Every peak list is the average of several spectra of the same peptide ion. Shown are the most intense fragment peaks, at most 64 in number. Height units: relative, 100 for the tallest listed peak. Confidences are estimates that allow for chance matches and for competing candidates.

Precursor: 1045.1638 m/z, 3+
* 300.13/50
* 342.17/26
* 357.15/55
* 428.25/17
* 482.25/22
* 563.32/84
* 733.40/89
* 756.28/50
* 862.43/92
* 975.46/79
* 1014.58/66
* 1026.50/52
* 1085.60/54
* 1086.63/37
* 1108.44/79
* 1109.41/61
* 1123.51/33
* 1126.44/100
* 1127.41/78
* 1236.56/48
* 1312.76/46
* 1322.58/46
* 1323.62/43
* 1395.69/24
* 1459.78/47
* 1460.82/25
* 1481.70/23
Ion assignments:
563.32,y5
733.40,y7 +GL
862.43,y8 +E
975.46,y9 +I
1395.69,y13
1126.44,b11
1322.58,b13 +PV
1108.44,b11-H2O
1109.41,b11-H2O isotope
1127.41,b11 isotope
1323.62,b13 isotope
Rank 1: VGPPEDDSDITPVVTESSAN[+0.9840]FIEGLVMDAK (about even)

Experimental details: Taxonomy: Zea mays. How were the ions fragmented? By HCD. Low-resolution MS/MS; allow 0.5 m/z on fragment masses.